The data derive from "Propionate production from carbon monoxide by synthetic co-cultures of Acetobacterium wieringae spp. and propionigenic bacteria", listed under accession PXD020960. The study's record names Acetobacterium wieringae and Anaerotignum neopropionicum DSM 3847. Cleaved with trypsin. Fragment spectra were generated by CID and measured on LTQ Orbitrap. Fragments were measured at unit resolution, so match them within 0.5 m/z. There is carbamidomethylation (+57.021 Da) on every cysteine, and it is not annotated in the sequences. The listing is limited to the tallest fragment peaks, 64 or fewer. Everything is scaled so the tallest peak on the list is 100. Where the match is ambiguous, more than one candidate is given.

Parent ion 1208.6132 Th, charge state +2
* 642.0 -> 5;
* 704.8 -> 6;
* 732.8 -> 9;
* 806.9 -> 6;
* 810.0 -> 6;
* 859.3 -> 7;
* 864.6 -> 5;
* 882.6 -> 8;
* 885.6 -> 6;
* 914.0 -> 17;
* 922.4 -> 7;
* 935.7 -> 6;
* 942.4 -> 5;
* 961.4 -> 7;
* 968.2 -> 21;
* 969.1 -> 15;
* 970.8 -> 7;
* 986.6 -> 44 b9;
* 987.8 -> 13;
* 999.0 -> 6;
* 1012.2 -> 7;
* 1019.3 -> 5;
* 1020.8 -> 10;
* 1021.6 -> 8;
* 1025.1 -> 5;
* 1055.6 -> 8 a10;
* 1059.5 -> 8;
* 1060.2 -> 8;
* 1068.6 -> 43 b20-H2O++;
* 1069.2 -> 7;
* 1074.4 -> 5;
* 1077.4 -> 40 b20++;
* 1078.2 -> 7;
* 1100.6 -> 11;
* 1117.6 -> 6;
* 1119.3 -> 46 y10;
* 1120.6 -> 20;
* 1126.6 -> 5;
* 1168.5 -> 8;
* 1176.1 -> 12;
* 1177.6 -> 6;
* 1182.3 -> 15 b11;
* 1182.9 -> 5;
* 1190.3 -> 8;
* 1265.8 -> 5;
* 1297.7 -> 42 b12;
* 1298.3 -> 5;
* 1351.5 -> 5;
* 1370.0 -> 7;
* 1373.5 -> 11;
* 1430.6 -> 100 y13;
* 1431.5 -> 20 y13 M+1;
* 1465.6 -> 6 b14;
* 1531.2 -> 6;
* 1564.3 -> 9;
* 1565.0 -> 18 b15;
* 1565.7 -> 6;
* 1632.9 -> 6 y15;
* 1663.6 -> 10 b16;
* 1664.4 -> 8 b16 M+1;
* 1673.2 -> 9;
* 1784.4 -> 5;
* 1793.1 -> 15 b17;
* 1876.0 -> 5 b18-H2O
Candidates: {"IYLDHAATTPVDPAVVETM[Oxidation]LPF": 0.99}
Modifications: oxidation on M19 | Precursor error: +3.6 ppm | Share of listed intensity explained: 53% | Backbone bonds with an ion: 9 of 21 | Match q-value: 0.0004